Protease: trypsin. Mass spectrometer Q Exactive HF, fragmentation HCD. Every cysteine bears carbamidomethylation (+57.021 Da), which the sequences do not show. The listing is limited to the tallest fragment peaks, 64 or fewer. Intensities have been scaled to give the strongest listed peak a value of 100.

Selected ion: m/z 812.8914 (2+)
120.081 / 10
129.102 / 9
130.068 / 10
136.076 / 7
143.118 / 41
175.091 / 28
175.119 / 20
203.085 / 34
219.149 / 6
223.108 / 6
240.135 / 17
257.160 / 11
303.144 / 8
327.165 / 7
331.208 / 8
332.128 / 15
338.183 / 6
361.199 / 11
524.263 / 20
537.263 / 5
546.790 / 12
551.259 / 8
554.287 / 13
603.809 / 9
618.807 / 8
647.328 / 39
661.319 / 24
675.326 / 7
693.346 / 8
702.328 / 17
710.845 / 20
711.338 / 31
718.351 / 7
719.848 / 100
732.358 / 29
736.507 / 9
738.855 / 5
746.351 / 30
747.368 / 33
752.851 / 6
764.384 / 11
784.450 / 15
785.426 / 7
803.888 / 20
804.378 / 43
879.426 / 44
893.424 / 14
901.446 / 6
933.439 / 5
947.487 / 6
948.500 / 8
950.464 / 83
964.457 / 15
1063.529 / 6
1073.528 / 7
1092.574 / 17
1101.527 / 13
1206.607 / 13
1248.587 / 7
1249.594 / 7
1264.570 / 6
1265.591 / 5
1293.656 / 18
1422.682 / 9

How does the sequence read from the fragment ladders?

The neutral mass calculated from the precursor m/z 812.8914 and charge 2+ is 1623.768 Da.

Reading from the C-terminal end, the y series starts at water plus a proton (19.018):
y2 361.199: +342.181 = a gap (could be R + W, in either order)
y3 524.263: +163.064 = Y
y4 661.319: +137.056 = H
y5 732.358: +71.039 = A
y6 879.426: +147.068 = F
y7 950.464: +71.038 = A
y8 1092.574: +142.110 = K(+14.02)
y9 1206.607: +114.033 = N
y10 1293.656: +87.049 = S
y11 1422.682: +129.026 = E
From the last y ion to the whole peptide (MH+): 202.09 = a gap (could be A + M, or T + T, in either order)

b series, N-terminal end first, starting from the mass of a proton (1.007):
b2 203.085: +202.078 = a gap (could be A + M, or D + S, or T + T, in either order)
b3 332.128: +129.043 = E
b? 746.351: +414.223 = a gap of unknown composition
b? 893.424: +147.073 = F
b? 964.457: +71.033 = A
b? 1101.527: +137.070 = H
Subtract the last b ion from the whole peptide (MH+, less water): 505.24 = a gap of unknown composition

Together the steps give [202.078 Da]ESNK(me)AFAHY[342.181 Da], with each open stretch written as its mass.

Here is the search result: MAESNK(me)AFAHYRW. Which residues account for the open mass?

202.078 Da is MA, whose residues add up to 202.078.
342.181 Da is RW, whose residues add up to 342.180.
Total: 1623.762 Da calculated, 1623.768 Da from the precursor.

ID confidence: 90%
Identified fragments: 361.199 (y2), 524.263 (y3), 661.319 (y4), 732.358 (y5), 879.426 (y6), 950.464 (y7), 1092.574 (y8), 546.790 (y8++), 1206.607 (y9), 603.809 (y9++), 1293.656 (y10), 647.328 (y10++), 1422.682 (y11), 747.368 (y12++), 203.085 (b2), 332.128 (b3), 746.351 (b7), 893.424 (b8), 964.457 (b9), 1101.527 (b10), 551.259 (b10++), 1264.570 (b11), 710.845 (b12++), 933.439 (y7-NH3), 738.855 (y12-NH3++), 702.328 (b12-NH3++), 175.091 (a2), 718.351 (a7), 803.888 (parent-H2O++), 804.378 (parent-NH3++), 257.160 (int NK(me)), 120.081 (F immonium), 136.076 (Y immonium)